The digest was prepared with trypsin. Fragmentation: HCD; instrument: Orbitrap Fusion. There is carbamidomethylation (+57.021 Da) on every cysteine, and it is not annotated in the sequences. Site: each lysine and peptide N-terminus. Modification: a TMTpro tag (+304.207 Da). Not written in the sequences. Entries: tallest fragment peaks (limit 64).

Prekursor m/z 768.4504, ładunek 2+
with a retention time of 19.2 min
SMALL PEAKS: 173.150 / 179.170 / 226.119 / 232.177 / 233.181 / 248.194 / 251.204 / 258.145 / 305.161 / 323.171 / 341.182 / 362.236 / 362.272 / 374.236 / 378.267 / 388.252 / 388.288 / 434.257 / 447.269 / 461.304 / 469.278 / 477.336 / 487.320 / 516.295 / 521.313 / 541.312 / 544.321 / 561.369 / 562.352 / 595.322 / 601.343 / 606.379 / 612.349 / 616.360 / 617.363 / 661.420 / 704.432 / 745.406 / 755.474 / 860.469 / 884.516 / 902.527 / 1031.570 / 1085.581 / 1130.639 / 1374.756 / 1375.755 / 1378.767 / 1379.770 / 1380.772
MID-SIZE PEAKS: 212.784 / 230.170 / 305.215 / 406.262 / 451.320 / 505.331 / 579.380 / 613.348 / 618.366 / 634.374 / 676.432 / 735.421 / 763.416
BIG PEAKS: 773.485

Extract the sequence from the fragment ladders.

The precursor sits at m/z 768.4504 with charge 2+, so the neutral mass is 1534.886 Da.

y series, read from the C-terminus, beginning at water plus a proton (19.018):
y1 451.320: +432.302 = K(+304.21)
y2 579.380: +128.060 = Q
y3 676.432: +97.052 = P
y4 773.485: +97.053 = P
y5 902.527: +129.042 = E
y6 1031.570: +129.043 = E
y7 1130.639: +99.069 = V
Last y ion to whole peptide (MH+): 405.25 = T with the terminal +304.21

b series, reading in from the N-terminus, initial value a proton (1.007):
b1 406.262: +405.255 = T with the terminal +304.21
b2 505.331: +99.069 = V
b3 634.374: +129.043 = E
b4 763.416: +129.042 = E
b5 860.469: +97.053 = P
b7 1085.581: +225.112 = a gap that fits P + Q (order open)
From the end of the b ladder to the whole peptide (MH+, less water): 432.30 = K(+304.21)

Peptide match TVEEPPQK; calc. mass 1534.885 Da.

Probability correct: 0.99
Annotation: 451.32 (y1), 579.38 (y2), 676.43 (y3), 773.49 (y4), 902.53 (y5), 1031.57 (y6), 1130.64 (y7), 406.26 (b1), 505.33 (b2), 634.37 (b3), 763.42 (b4), 860.47 (b5), 1085.58 (b7), 561.37 (y2-H2O), 562.35 (y2-NH3), 755.47 (y4-H2O), 884.52 (y5-H2O), 487.32 (b2-H2O), 616.36 (b3-H2O), 745.41 (b4-H2O), 378.27 (a1), 477.34 (a2), 606.38 (a3), 735.42 (a4), 226.12 (internal PQ), 323.17 (internal PPQ), 305.22 (tag ion)